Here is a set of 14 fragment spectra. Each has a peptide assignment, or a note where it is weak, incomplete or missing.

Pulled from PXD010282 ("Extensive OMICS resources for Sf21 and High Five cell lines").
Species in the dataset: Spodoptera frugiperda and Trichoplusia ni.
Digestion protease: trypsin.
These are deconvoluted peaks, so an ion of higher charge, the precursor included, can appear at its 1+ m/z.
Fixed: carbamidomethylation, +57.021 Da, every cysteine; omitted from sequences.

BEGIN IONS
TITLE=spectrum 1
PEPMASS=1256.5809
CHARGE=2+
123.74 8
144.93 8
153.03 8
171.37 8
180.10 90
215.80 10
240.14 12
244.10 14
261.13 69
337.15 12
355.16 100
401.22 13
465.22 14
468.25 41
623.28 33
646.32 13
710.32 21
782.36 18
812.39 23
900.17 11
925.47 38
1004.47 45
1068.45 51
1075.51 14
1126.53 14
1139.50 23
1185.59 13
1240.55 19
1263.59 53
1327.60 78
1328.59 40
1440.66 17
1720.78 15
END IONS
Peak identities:
y4 465.22
y6 623.28
y7 710.32
y11 1068.45
y12 1139.50
y13 1240.55
y14 1327.60
y15 1440.66
y23++ 1126.53
b2 261.13
b11 1185.59
y7-CH4SO 646.32
y11-CH4SO 1004.47
y12-CH4SO 1075.51
y14-CH4SO 1263.59
internal PAA 240.14
internal PAAD 355.16
internal PAADL 468.25
Best hit: IM[Oxidation]PAADLSEQISTAGTEASGTGNM[Oxidation]K
ID confidence: fairly high, 90%
Error: +0.1 ppm | Explained intensity: 67%

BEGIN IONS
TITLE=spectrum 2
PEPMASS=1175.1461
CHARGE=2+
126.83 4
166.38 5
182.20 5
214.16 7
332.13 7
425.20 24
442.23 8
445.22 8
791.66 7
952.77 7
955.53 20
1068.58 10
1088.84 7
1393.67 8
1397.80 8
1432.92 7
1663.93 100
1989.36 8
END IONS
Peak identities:
y9 955.53
y10 1068.58
y16 1663.93
b4 442.23
b4-NH3 425.20
a2 214.16
internal AEM 332.13
internal IAEM 445.22
Best hit: QIAEMLPGILSQLGPEGLNQLK
ID confidence: low, 60%

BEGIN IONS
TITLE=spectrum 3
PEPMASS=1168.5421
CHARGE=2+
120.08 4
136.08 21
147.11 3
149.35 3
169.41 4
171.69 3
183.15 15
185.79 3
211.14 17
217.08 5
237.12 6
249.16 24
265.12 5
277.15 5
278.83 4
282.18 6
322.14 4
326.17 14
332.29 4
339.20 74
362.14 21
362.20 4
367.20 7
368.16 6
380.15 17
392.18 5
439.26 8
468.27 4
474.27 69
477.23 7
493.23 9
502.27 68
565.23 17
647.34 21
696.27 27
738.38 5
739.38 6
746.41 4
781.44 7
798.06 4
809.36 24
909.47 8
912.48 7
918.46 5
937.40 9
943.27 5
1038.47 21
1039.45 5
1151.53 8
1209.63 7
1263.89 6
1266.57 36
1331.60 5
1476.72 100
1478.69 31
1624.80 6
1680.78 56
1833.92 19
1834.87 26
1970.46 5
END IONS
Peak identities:
y1 147.11
y4 565.23
y5 696.27
y6 809.36
y7 937.40
y8 1038.47
y9 1151.53
y10 1266.57
y12 1476.72
y14 1680.78
b2 277.15
b3 392.18
b4 493.23
a2 249.16
internal TYG 322.14
internal PID 326.17
internal YDT-H2O 362.14
internal YGF 368.16
internal YDT 380.15
internal PIDL 439.26
Imm-F 120.08
Imm-Y 136.08
Best hit: LYDTYGFPIDLTQLMCEEK
ID confidence: high, 99%
Error: -2.4 ppm | Explained intensity: 47% | From protein: Alanine--tRNA ligase (LOC113501557, A0A7E5WDQ2) | Location: 413-431

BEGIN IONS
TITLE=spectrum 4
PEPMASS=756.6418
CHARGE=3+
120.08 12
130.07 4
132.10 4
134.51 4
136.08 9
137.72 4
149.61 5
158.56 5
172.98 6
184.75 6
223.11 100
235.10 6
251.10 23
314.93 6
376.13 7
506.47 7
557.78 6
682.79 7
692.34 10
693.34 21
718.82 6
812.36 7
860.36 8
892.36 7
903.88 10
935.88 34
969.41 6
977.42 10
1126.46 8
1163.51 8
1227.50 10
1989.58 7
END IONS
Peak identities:
y7 693.34
y11 1126.46
y12 1227.50
y13++ 682.79
y17++ 892.36
y18++ 935.88
b2 251.10
y12-CH4SO 1163.51
y17-CH4SO++ 860.36
y18-CH4SO++ 903.88
a2 223.11
Imm-F 120.08
Imm-Y 136.08
Best hit: SYFSCTSAHTCTGDGTAM[Oxidation]AAR
ID confidence: fairly high, 90%
Error: -0.3 ppm | Explained intensity: 69%

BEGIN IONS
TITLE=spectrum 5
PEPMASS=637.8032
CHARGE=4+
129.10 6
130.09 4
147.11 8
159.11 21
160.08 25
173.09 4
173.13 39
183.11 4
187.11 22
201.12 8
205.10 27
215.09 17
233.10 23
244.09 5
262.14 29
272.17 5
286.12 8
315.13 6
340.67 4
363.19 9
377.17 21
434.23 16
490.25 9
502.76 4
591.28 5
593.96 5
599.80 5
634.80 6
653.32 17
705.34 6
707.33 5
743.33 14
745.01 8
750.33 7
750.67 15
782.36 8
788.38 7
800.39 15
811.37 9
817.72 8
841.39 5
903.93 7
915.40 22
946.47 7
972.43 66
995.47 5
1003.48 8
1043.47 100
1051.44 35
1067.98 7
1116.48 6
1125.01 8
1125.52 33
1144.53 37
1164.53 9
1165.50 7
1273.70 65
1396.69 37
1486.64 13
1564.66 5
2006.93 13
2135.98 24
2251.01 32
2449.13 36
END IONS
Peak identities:
y1 147.11
y2 262.14
y3 363.19
y4 434.23
y9 1051.44
y10 1164.53
y17++ 1067.98
y18++ 1125.01
y18+++ 750.33
y19++++ 591.28
y20 2449.13
b2 187.11
y1-H2O 129.10
y1-NH3 130.09
y3-H2O++ 173.09
y12-NH3 1486.64
y12-H2O++ 743.33
y18-NH3++ 1116.48
a2 159.11
internal NEA 315.13
y18+++ iso1 750.67
Best hit: VSLNEAQFRW[Oxidation]HLNEDQMATDK
ID confidence: low, 50%
Alternative assignments: VSLNEAQFRWHLNEDQM[Oxidation]ATDK - very low, 35%; VSLNEAQFRWH[Oxidation]LNEDQMATDK - very low, 15%
From protein: Transaldolase (LOC113508324, A0A7E5X3X2) | Location: 286-306

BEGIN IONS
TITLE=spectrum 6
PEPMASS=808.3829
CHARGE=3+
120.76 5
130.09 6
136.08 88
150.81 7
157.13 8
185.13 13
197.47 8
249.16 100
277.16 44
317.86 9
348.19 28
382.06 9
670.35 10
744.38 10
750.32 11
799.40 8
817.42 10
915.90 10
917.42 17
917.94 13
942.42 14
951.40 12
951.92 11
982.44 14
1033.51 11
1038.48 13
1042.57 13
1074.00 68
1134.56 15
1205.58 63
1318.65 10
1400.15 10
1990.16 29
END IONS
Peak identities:
y6 670.35
y7 817.42
y10 1134.56
y11 1205.58
y16++ 917.42
y18++ 1038.48
y19++ 1074.00
b2 277.16
b3 348.19
y1-NH3 130.09
a2 249.16
internal LA-CO 157.13
internal LA 185.13
Imm-Y 136.08
Best hit: YLALESMCHLATSEFSHEAVK
ID confidence: fairly high, 90%
Error: -1.2 ppm | Explained intensity: 69%

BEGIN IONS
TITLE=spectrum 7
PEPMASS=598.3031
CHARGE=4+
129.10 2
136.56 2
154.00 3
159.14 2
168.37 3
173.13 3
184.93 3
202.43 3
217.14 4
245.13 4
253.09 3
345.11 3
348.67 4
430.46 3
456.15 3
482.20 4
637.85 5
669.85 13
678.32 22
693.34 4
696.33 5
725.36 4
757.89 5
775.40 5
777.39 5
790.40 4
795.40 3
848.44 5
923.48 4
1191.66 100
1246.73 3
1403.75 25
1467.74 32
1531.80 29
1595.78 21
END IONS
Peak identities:
y11 1191.66
y12++ 669.85
y13 1467.74
y14 1595.78
b2 253.09
b4 482.20
b6 696.33
b6++ 348.67
b7 795.40
y12-CH4SO++ 637.85
y13-CH4SO 1403.75
y13-H2O++ 725.36
y14-CH4SO 1531.80
b6-H2O 678.32
b7-H2O 777.39
Best hit: DHQTLTVQEM[Oxidation]PERAPAGQLPR
ID confidence: fairly high, 90%
Error: +1.0 ppm | Explained intensity: 80%

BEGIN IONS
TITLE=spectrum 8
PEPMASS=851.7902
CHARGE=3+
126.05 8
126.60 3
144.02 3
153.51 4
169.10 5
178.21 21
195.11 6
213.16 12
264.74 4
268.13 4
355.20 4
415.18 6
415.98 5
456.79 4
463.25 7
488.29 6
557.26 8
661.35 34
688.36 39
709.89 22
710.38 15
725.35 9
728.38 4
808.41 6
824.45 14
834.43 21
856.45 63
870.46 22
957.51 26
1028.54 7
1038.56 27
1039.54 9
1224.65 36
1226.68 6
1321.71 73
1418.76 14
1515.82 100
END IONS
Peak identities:
y4 463.25
y6 688.36
y8 856.45
y9 957.51
y10 1028.54
y12 1224.65
y13 1321.71
y13++ 661.35
y14 1418.76
y14++ 709.89
y15 1515.82
b2 213.16
b7 728.38
b9 870.46
b11 1038.56
b7-H2O 710.38
internal AP 169.10
internal PP 195.11
internal PSTE 415.18
Best hit: VLTPSTEAAPAPPPPVATPAPQTQSK
ID confidence: fairly high, 90%
Error: +0.1 ppm | Explained intensity: 79% | From protein: Nuclear receptor coactivator 5 (LOC113501070, A0A7E5WCI1) | Location: 392-417

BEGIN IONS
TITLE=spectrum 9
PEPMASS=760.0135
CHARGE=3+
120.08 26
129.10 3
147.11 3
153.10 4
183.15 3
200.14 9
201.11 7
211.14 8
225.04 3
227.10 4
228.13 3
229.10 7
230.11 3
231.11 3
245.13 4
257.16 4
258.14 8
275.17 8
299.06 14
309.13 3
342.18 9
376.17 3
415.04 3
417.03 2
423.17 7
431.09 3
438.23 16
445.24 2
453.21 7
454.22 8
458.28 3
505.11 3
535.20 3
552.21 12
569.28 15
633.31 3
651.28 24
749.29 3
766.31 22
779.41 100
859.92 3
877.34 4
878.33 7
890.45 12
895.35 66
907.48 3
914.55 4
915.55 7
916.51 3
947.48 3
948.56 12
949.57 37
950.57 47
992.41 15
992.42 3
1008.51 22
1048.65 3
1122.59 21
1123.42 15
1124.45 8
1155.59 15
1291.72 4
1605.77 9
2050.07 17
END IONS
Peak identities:
y1 147.11
y2 275.17
y3 438.23
y4 569.28
y6 779.41
y7 907.48
y8 1008.51
y9 1155.59
b3 309.13
b4 423.17
b5 552.21
b6 651.28
b7 766.31
b8 895.35
b9 992.41
y1-H2O 129.10
y2-H2O 257.16
y2-NH3 258.14
y7-NH3 890.45
b5-NH3 535.20
b7-NH3 749.29
b8-H2O 877.34
b8-NH3 878.33
internal PL-CO 183.15
internal PM-CO 201.11
internal PL 211.14
internal EP 227.10
internal PM 229.10
internal TQ 230.11
internal LM 245.13
internal PLM 342.18
internal PMF 376.17
internal PLMYQ 633.31
Imm-F 120.08
Best hit: NGHNEVDEPMFTQPLMYQK
ID confidence: high, 99%
Error: -0.3 ppm | Explained intensity: 63% | From protein: 2-oxoglutarate dehydrogenase, mitochondrial (LOC113495459, A0A7E5VP95) | Location: 523-541

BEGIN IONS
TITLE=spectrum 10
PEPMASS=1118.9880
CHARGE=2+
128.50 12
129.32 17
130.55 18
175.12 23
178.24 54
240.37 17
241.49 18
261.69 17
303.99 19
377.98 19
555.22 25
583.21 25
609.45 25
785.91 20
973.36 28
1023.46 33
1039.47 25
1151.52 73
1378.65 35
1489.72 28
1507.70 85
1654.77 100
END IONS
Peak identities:
y1 175.12
y8 1023.46
y9 1151.52
y11 1378.65
y12 1507.70
y13 1654.77
b5 583.21
b8 973.36
a5 555.22
Best hit: NDTDHFENIQSTNWQTMR
ID confidence: fairly high, 90%
Error: +0.5 ppm | Explained intensity: 60%

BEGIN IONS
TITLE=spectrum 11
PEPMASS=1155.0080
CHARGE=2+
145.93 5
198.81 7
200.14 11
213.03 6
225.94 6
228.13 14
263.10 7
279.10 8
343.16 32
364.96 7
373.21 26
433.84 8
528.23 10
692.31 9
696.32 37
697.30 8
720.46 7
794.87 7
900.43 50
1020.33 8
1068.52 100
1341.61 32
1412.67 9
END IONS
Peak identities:
y3 373.21
y8 900.43
y10 1068.52
y13 1341.61
y14 1412.67
b2 228.13
b3 343.16
a2 200.14
internal FD 263.10
internal DY 279.10
internal PDVTD 528.23
Best hit: NIDYFDEAGSEPAPDVTDPEK
ID confidence: fairly high, 90%
Error: -0.2 ppm | Explained intensity: 72%

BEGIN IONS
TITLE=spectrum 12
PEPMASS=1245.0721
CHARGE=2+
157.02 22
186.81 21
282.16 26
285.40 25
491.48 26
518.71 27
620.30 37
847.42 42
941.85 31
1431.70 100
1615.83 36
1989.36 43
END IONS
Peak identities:
y5 620.30
y7 847.42
y12 1431.70
y14 1615.83
Best hit: GNNNDEETALNEDLLNLNTETR
ID confidence: low, 60%

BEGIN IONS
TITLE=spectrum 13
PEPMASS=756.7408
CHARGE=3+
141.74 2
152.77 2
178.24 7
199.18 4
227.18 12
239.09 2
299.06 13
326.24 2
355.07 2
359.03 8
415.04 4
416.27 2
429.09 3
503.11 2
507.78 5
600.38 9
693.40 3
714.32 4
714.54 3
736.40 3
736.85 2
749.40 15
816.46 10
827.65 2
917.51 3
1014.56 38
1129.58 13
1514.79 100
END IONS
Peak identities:
y5 600.38
y7 816.46
y8 917.51
y9 1014.56
y9++ 507.78
y10 1129.58
y14 1514.79
b2 227.18
b3 326.24
a2 199.18
Best hit: LLVLDEATANVDPTTDALIQR
ID confidence: fairly high, 90%
Error: -0.1 ppm | Explained intensity: 71%

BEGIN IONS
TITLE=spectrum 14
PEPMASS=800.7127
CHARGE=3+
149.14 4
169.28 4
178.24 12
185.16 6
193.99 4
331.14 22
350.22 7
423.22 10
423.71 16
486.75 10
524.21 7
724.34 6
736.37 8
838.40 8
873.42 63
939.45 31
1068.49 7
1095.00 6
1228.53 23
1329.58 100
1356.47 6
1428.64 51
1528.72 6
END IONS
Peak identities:
y7 838.40
y8 939.45
y9 1068.49
y10 1228.53
y11 1329.58
y12 1428.64
b3 350.22
b7 736.37
b8 873.42
b9++ 486.75
a2 185.16
Best hit: VLHEAEGHVVTCETNTGEVYR
ID confidence: fairly high, 90%
Error: -0.5 ppm | Explained intensity: 75% | From protein: Small nuclear ribonucleoprotein Sm D3 (LOC118274735, A0A9R0DCQ1) | Location: 9-29